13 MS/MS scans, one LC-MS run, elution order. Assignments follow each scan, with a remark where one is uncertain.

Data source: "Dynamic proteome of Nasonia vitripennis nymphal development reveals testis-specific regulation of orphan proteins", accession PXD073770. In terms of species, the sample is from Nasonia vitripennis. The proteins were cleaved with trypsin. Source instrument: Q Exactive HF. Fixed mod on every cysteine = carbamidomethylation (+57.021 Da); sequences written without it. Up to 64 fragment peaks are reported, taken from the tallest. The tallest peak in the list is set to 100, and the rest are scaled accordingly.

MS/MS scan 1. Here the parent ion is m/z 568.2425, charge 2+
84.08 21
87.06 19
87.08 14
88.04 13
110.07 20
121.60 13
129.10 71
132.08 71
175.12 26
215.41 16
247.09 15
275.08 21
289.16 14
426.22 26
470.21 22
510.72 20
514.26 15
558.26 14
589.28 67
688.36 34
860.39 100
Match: NCGDVYHNR picked at isotope +1 (very high)
Modified residues: only the fixed ones
Calculated mass: 1133.4672 Da
Backbone bonds with an ion: 7 of 8
From protein: Mitochondrial import receptor subunit TOM70 (100121167, A0A7M7G5D9)
Protein positions: 361-369
Neutral mass: 1134.470 Da (M+1 peak)
Order not fixed by the main ion series: G3-D4
Interpreted peaks: 175.12 y1, 289.16 y2, 426.22 y3, 589.28 y4, 688.36 y5, 860.39 y7, 510.72 y8^2, 275.08 b2, 87.06 a1, 247.09 a2, 88.04 immonium D, 110.07 immonium H

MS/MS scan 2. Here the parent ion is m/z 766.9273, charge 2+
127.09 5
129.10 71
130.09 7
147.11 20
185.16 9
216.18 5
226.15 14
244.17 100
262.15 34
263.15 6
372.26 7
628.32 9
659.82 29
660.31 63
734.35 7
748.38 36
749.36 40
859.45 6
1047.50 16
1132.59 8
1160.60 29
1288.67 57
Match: YCVRPNSGLIKPK picked at isotope +1 (high)
Modified residues: only the fixed ones
Calculated mass: 1530.8341 Da
Backbone bonds with an ion: 4 of 12
From protein: MSP domain-containing protein (100114006, A0A7M7G1Q1)
Protein positions: 55-67
Neutral mass: 1531.840 Da (M+1 peak)
Order not fixed by the main ion series: Y1-L9
Interpreted peaks: 147.11 y1, 244.17 y2, 372.26 y3, 1047.50 b9, 1160.60 b10, 1288.67 b11, 129.10 y1-18, 130.09 y1-17, 226.15 y2-18, 1132.59 a10

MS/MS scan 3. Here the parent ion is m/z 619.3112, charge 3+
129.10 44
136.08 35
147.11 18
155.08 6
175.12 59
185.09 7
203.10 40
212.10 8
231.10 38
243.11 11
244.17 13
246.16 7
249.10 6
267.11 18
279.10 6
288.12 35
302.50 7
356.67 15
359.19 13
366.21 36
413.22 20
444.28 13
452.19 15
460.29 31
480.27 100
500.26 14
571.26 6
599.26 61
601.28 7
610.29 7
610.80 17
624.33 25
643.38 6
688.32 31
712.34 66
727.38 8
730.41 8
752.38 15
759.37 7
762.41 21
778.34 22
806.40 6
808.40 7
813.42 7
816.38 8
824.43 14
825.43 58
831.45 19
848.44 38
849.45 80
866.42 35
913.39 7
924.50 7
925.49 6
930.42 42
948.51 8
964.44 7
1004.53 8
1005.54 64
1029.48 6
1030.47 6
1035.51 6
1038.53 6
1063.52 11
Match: HEANFLLVNQGM(ox)ATHR picked at isotope +2 (high)
Modified residues: oxidation on M12
Calculated mass: 1852.9003 Da
Backbone bonds with an ion: 10 of 15
Neutral mass: 1854.912 Da (M+2 peak)
Order not fixed by the main ion series: H1-E2, A3-N4, G11-A13, T14-H15
Interpreted peaks: 175.12 y1, 413.22 y3, 688.32 y6, 816.38 y7, 930.42 y8, 1029.48 y9, 267.11 b2, 452.19 b4, 599.26 b5, 712.34 b6, 356.67 b6^2, 825.43 b7, 924.50 b8, 1038.53 b9, 624.33 y6-64, 752.38 y7-64, 866.42 y8-64, 913.39 y8-17, 249.10 b2-18, 808.40 b7-17, 571.26 a5

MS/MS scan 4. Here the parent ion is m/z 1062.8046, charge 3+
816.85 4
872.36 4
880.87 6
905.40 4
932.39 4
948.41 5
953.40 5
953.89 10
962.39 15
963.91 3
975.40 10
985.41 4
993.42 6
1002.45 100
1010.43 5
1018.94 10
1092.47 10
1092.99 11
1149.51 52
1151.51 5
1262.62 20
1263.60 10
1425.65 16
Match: ECHNITHTPQENNGQYLFPSEQEEQR picked at isotope +1 (high)
Modified residues: only the fixed ones
Calculated mass: 3184.3905 Da
Backbone bonds with an ion: 7 of 25
Neutral mass: 3185.392 Da (M+1 peak)
Order not fixed by the main ion series: E1-T8, P9-G14, S20-R26
Interpreted peaks: 905.40 y7, 1002.45 y8, 1149.51 y9, 1262.62 y10, 1425.65 y11, 993.42 b8, 816.85 b14^2, 880.87 b15^2, 962.39 b16^2, 1018.94 b17^2, 1092.47 b18^2, 985.41 y8-17, 975.40 b8-18, 872.36 b15-17^2, 953.40 b16-18^2, 953.89 b16-17^2, 1010.43 b17-17^2

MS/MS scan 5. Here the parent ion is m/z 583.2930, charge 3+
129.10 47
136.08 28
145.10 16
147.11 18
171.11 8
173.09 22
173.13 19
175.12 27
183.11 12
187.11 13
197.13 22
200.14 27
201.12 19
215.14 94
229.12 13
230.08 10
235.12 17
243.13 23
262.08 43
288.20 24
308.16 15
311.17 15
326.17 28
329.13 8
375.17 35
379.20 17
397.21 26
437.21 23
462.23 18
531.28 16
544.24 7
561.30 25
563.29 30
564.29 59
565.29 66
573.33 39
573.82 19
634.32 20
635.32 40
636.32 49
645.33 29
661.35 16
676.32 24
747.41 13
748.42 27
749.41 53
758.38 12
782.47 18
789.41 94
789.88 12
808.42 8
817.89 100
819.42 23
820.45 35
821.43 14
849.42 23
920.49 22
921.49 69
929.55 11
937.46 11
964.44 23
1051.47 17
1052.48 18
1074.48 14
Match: IGIM(diox)RPDGSIDVESAR (very low)
Neutral mass: 1746.857 Da
Interpreted peaks: 175.12 y1, 462.23 y4, 561.30 y5, 676.32 y6, 789.41 y7, 817.89 y15^2, 171.11 b2

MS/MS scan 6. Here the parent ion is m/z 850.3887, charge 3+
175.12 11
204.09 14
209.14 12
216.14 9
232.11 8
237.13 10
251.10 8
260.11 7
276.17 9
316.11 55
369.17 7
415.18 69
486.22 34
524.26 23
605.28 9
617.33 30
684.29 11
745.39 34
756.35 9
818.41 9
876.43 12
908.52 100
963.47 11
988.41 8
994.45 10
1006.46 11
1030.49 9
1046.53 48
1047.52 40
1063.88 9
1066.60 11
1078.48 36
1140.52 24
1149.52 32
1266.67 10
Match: VCWVGHNSSICVADSMQGNAVTR picked at isotope +1 (high)
Modified residues: only the fixed ones
Calculated mass: 2547.1417 Da
Backbone bonds with an ion: 10 of 22
From protein: Actin-related protein 2/3 complex subunit (100118079, A0A7M7M205)
Protein positions: 222-244
Neutral mass: 2548.144 Da (M+1 peak)
Order not fixed by the main ion series: V1-C2, W3-I10, C11-V12, G18-V21
Interpreted peaks: 175.12 y1, 276.17 y2, 617.33 y6, 745.39 y7, 876.43 y8, 963.47 y9, 1078.48 y10, 1149.52 y11, 260.11 b2, 1140.52 b10, 232.11 a2

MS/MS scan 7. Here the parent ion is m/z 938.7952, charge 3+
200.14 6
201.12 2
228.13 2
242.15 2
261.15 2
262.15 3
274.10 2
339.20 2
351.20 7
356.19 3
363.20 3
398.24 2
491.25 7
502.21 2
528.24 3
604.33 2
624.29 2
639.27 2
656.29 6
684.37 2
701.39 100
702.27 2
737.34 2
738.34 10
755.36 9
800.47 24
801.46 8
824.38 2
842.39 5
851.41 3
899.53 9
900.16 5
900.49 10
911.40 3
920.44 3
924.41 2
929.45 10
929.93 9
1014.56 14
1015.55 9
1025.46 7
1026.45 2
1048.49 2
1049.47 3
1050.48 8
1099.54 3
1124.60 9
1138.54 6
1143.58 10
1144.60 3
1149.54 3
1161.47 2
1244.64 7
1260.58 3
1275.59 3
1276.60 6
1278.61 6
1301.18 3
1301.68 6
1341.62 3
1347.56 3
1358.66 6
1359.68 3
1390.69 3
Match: NLQGDQVSSGINNQNTEDVVPIQTSR picked at isotope +1 (high)
Modified residues: none
Calculated mass: 2812.3587 Da
Backbone bonds with an ion: 19 of 25
Neutral mass: 2813.364 Da (M+1 peak)
Order not fixed by the main ion series: N1-L2, G4-D5, G10-I11, N12-Q14, S25-R26
Interpreted peaks: 262.15 y2, 363.20 y3, 491.25 y4, 604.33 y5, 701.39 y6, 351.20 y6^2, 800.47 y7, 899.53 y8, 1014.56 y9, 1143.58 y10, 1244.64 y11, 1358.66 y12, 228.13 b2, 356.19 b3, 528.24 b5, 656.29 b6, 755.36 b7, 842.39 b8, 929.45 b9, 1099.54 b11, 684.37 y6-17, 1341.62 y25-17^2, 639.27 b6-17, 737.34 b7-18, 738.34 b7-17, 824.38 b8-18, 911.40 b9-18, 200.14 a2, 242.15 internal LQ, 339.20 internal PIQ

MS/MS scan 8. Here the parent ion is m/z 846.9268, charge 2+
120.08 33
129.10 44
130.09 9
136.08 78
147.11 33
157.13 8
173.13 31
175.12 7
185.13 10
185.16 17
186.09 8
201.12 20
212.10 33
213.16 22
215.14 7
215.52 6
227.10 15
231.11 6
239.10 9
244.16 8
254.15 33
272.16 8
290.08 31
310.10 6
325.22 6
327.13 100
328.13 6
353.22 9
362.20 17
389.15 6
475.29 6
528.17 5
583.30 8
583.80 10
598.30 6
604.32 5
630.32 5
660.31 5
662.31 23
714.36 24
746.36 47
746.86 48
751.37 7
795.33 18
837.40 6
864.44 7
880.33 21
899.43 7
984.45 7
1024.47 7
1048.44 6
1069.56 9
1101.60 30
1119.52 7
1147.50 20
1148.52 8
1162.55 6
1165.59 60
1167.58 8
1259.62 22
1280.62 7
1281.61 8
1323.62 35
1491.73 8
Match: TVPNDPGFLM(ox)ELSQK picked at isotope +1 (high)
Modified residues: oxidation on M10
Calculated mass: 1690.8236 Da
Backbone bonds with an ion: 9 of 14
Neutral mass: 1691.839 Da (M+1 peak)
Order not fixed by the main ion series: T1-V2, P3-N4, P6-F8, S13-Q14
Interpreted peaks: 147.11 y1, 362.20 y3, 475.29 y4, 604.32 y5, 751.37 y6, 864.44 y7, 1165.59 y10, 583.30 y10^2, 1280.62 y11, 1491.73 y13, 746.36 y13^2, 201.12 b2, 129.10 y1-18, 130.09 y1-17, 714.36 y13-64^2, 173.13 a2, 327.13 internal PND, 120.08 immonium F, 583.80 y10^2 13C, 746.86 y13^2 13C

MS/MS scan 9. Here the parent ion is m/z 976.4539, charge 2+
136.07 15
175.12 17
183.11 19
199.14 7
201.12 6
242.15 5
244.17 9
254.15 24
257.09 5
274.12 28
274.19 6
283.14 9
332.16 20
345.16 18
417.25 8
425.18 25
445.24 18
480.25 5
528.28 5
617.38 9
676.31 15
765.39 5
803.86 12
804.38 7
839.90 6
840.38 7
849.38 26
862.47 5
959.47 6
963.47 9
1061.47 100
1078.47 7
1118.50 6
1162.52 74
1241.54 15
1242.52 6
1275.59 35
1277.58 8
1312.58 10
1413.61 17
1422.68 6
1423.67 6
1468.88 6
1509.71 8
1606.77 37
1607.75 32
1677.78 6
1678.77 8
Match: LCAPSFITPDSCNALER picked at isotope +1 (very high)
Modified residues: only the fixed ones
Calculated mass: 1949.8975 Da
Backbone bonds with an ion: 10 of 16
From protein: Transferrin (A0A7M7LIW8)
Protein positions: 25-41
Neutral mass: 1950.893 Da (M+1 peak)
Order not fixed by the main ion series: L1-C2, P9-D10, S11-A14, L15-E16
Interpreted peaks: 175.12 y1, 417.25 y3, 849.38 y7, 1061.47 y9, 1162.52 y10, 1275.59 y11, 1422.68 y12, 1509.71 y13, 1606.77 y14, 1677.78 y15, 274.12 b2, 345.16 b3, 676.31 b6, 332.16 internal PSF, 445.24 internal PSFI, 1678.77 y15 13C

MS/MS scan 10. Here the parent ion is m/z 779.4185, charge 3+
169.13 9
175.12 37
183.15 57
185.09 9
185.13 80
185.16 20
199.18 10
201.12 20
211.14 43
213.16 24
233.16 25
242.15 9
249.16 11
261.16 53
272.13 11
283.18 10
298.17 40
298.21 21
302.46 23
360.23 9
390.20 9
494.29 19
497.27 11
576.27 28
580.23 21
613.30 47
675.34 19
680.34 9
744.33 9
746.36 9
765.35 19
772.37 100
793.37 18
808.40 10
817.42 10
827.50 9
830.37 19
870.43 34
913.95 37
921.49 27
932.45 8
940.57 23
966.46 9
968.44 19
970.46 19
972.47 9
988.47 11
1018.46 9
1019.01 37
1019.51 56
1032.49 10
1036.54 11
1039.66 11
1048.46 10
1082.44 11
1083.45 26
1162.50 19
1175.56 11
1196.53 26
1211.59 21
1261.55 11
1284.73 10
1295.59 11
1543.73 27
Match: ALLPLSPVPGKVDDDAAVWNEK picked at isotope +2 (very high)
Modified residues: none
Calculated mass: 2333.2267 Da
Backbone bonds with an ion: 12 of 21
From protein: Sugar phosphate phosphatase (100121092, A0A7M7G664)
Protein positions: 93-114
Neutral mass: 2335.234 Da (M+2 peak)
Order not fixed by the main ion series: A1-L2, P4-L5, P7-V8, P9-K11, N20-K22
Interpreted peaks: 390.20 y3, 576.27 y4, 675.34 y5, 817.42 y7, 932.45 y8, 1162.50 y10, 1261.55 y11, 1543.73 y14, 772.37 y14^2, 870.43 y16^2, 913.95 y17^2, 1019.01 y19^2, 185.13 b2, 298.21 b3, 242.15 internal AAV, 283.18 internal PGK, 298.17 internal PLS, 494.29 internal PLSPV, 497.27 internal PGKVD, 1019.51 y19^2 13C

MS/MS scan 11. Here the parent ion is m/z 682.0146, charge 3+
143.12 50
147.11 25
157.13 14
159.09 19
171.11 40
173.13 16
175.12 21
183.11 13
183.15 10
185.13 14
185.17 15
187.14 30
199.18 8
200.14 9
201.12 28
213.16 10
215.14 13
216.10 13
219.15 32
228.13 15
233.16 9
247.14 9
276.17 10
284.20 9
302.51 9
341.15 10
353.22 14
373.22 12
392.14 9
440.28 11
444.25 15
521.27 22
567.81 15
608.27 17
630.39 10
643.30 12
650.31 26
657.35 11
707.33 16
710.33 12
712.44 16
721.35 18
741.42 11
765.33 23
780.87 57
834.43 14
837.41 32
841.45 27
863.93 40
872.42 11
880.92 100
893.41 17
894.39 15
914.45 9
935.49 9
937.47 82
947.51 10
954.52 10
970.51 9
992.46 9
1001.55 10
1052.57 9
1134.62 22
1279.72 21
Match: unidentified
Neutral mass: 2043.022 Da

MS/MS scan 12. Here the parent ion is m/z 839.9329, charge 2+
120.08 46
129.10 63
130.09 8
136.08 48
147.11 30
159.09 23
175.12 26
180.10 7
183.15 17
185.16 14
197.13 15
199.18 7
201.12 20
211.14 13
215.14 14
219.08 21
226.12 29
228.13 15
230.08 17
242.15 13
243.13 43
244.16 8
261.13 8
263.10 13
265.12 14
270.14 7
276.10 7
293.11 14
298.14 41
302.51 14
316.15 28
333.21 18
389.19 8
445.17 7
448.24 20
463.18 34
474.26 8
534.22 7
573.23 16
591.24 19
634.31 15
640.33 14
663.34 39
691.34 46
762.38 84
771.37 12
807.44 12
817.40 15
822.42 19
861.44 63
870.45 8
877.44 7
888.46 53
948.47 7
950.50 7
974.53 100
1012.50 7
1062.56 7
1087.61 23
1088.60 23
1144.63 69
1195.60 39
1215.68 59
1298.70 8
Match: DSLM(ox)AGILVAGWDSVK picked at isotope +1 (very high)
Modified residues: oxidation on M4
Calculated mass: 1676.8444 Da
Backbone bonds with an ion: 12 of 15
From protein: proteasome endopeptidase complex (100120560, A0A7M7LLJ9)
Protein positions: 123-138
Neutral mass: 1677.851 Da (M+1 peak)
Order not fixed by the main ion series: D1-L3, S14-V15
Interpreted peaks: 147.11 y1, 333.21 y3, 448.24 y4, 634.31 y5, 691.34 y6, 762.38 y7, 861.44 y8, 974.53 y9, 1087.61 y10, 1144.63 y11, 1215.68 y12, 316.15 b3, 463.18 b4, 534.22 b5, 591.24 b6, 817.40 b8, 129.10 y1-18, 130.09 y1-17, 1298.70 y13-64, 298.14 b3-18, 445.17 b4-18, 573.23 b6-18, 640.33 b7-64, 201.12 internal SL, 219.08 internal M(ox)A, 228.13 internal VAG, 242.15 internal AGI, 261.13 internal LM(ox), 276.10 internal M(ox)AG, 389.19 internal LM(ox)AG, 159.09 immonium W

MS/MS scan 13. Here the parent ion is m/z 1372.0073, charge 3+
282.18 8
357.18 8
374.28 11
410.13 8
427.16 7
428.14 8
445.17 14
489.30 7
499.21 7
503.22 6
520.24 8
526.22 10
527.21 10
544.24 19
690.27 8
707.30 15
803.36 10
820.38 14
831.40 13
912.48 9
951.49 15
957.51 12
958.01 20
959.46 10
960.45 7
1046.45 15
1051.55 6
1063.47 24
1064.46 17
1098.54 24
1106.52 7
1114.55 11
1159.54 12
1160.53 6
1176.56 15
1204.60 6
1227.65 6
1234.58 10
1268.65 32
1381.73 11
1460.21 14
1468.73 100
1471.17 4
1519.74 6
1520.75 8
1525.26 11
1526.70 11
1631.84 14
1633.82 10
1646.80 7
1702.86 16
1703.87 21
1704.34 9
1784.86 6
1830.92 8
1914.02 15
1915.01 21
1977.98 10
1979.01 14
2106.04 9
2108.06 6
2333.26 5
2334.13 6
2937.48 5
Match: SGNADVYLNEIPGGQYTNLQFQAYSLGLGEFFEDVKK picked at isotope +2 (high)
Modified residues: none
Calculated mass: 4110.9851 Da
Backbone bonds with an ion: 17 of 36
From protein: Pyruvate carboxylase (100115516, A0A7M7TEM9)
Protein positions: 874-910
Neutral mass: 4113.000 Da (M+2 peak)
Order not fixed by the main ion series: S1-D5, N9-E10, P12-L19, Y24-S25, G27-L28, G29-E30, F31-E33, V35-K37
Interpreted peaks: 374.28 y3, 489.30 y4, 912.48 y7, 1098.54 y9, 1268.65 y11, 1381.73 y12, 1631.84 y14, 1702.86 y15, 1830.92 y16, 1977.98 y17, 2106.04 y18, 1468.73 y26^2, 1525.26 y27^2, 1646.80 y29^2, 1784.86 y31^2, 445.17 b5, 544.24 b6, 707.30 b7, 820.38 b8, 1063.47 b10, 1176.56 b11, 1460.21 y26-17^2, 427.16 b5-18, 428.14 b5-17, 526.22 b6-18, 527.21 b6-17, 690.27 b7-17, 803.36 b8-17, 1046.45 b10-17, 1159.54 b11-17, 357.18 internal LNE, 503.22 internal PGGQY, 520.24 internal YLNE, 1703.87 y15 13C